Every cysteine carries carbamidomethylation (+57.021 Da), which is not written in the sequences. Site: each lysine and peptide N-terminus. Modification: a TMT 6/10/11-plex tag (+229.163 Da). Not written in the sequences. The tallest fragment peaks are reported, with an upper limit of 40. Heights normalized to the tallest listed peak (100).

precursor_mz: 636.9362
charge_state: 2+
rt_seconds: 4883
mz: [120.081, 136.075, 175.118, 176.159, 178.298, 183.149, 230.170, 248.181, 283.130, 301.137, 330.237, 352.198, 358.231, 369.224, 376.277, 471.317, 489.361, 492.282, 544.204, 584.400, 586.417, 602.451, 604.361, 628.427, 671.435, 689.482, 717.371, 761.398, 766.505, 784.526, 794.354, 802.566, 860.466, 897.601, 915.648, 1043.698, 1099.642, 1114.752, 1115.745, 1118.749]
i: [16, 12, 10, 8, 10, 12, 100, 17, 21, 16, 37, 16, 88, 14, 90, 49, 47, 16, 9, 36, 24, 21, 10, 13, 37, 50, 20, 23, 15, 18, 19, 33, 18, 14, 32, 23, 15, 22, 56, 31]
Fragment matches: y_1 376.277, y_2 489.361, y_3 602.451, y_4 689.482, y_5 802.566, y_6 915.648, b_1 358.231, b_2 471.317, b_3 584.400, b_4 671.435, b_5 784.526, b_6 897.601, b_5-H2O 766.505, a_1 330.237, precursor-NH3^2 628.427, whole tag 230.170
Likeliest peptide: QLLSIIK, likely; alternatively QILSILK, long shot; alternatively QLLSLLK, long shot
The sequence fits with Ile and with Leu.
Neutral mass: 1271.858 Da

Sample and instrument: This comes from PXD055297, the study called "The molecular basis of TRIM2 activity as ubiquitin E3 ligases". The study covers Homo sapiens and Mus musculus. Sample details: method: TMT isobaric labelling, high pH reversed-phase fractionation, nanoLC-MS/MS DDA; fraction: fraction 7. Digest: trypsin. Fragment ions were generated by HCD.